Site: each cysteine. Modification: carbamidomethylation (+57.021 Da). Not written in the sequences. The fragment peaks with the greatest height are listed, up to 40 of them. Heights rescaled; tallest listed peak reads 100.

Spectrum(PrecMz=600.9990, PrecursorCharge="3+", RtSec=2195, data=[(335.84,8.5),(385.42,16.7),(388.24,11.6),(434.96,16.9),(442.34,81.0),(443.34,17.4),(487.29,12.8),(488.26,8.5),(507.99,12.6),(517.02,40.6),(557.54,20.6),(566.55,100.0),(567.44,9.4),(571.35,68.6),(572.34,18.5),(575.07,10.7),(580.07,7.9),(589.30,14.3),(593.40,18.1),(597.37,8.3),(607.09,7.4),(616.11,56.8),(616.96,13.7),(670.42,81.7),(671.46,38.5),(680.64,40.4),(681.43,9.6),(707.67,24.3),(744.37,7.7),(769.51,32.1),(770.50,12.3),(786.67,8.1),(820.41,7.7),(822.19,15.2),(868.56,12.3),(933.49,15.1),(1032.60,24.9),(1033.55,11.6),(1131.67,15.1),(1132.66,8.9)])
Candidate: GTASAVDAFIVVVEPGIR (confidence 99%)
Chemical formula: C81H133N21O25
Calculated mass: 1799.9781 Da
Error: -1.7 ppm
Share of listed intensity explained: 89%
Cleavages seen: 10 of 17
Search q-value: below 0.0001
Protein match: Carbon monoxide dehydrogenase (B2M23_08405, A0AAC9W347)
Residues: 153-170
Protein's organism: Eubacterium limosum
Neutral mass: 1799.975 Da
Order not fixed by the main ion series: G1-T2, S4-A5, D7-F9, P15-R18
Ions assigned:
335.84 → y6(2+)
385.42 → y7(2+)
388.24 → b5
434.96 → y8(2+)
442.34 → y4
443.34 → y4 isotope
487.29 → b6
507.99 → b11-18(2+)
517.02 → b11(2+)
557.54 → b12-18(2+)
566.55 → b12(2+)
571.35 → y5
572.34 → y5 isotope
607.09 → b13-18(2+)
616.11 → b13(2+)
670.42 → y6
671.46 → y6 isotope
680.64 → b14(2+)
707.67 → y13(2+)
769.51 → y7
770.50 → y7 isotope
786.67 → y15(2+)
820.41 → b9
822.19 → y16(2+)
868.56 → y8
933.49 → b10
1032.60 → b11
1033.55 → b11 isotope
1131.67 → b12
1132.66 → b12 isotope

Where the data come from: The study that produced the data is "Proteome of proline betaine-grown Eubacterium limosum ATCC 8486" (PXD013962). The sample was taken from Eubacterium limosum. Sample conditions: strain: ATCC 8486; material: cells; medium: defined medium with 50 mM proline betaine; treatment: growth substrate proline betaine. Digested with trypsin. What were the spectra measured on? Orbitrap Fusion. Fragment tolerance: 0.5 m/z.